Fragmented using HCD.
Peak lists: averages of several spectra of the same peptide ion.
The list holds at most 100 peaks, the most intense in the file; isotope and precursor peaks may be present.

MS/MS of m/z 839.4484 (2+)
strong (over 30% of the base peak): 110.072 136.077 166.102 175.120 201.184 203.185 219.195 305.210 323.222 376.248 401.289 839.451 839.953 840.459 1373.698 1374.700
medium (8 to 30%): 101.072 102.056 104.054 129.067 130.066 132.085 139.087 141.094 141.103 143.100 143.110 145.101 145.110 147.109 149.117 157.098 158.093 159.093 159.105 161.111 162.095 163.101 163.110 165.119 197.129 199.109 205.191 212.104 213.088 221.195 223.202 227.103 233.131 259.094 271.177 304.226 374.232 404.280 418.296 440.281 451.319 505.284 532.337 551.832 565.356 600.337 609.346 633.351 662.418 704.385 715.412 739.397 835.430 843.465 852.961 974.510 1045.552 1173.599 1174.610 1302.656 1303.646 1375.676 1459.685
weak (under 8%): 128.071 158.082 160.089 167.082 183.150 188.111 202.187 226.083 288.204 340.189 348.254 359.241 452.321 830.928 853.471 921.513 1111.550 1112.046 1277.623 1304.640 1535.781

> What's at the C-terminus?
Arginine [R].

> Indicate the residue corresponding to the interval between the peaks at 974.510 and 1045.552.
The spacing of 71.042 matches alanine (A), whose residue mass is 71.037.

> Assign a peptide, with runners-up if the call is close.
- (itraq8)-AEQAMQGAADILR [99%]

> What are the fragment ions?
{"839.451": "prec(2+)", "175.120": "y1", "839.953": "prec(2+) M+1", "1373.698": "b11-NH3", "401.289": "y3", "376.248": "b1", "305.210": "cleaved tag", "840.459": "prec(2+) M+2", "1374.700": "b11-NH3 M+1", "1302.656": "y12", "101.072": "immonium Q", "505.284": "b2", "633.351": "b3", "102.056": "immonium E", "1045.552": "y10", "704.385": "b4", "974.510": "y9", "104.054": "immonium M", "843.465": "y8", "1303.646": "y12 M+1", "1173.599": "y11", "158.093": "y1-NH3", "835.430": "b5", "715.412": "y7", "271.177": "y2-NH3", "1174.610": "y11 M+1", "288.204": "y2", "830.928": "prec-NH3(2+)", "348.254": "a1", "1304.640": "y12 M+2", "1277.623": "b10"}

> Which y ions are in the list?
y1, y2, y3, y7, y8, y9, y10, y11 and y12.

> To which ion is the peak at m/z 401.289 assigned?
The ion observed at m/z 401.289 is y3. It represents the last 3 residues (ILR), charge 1+.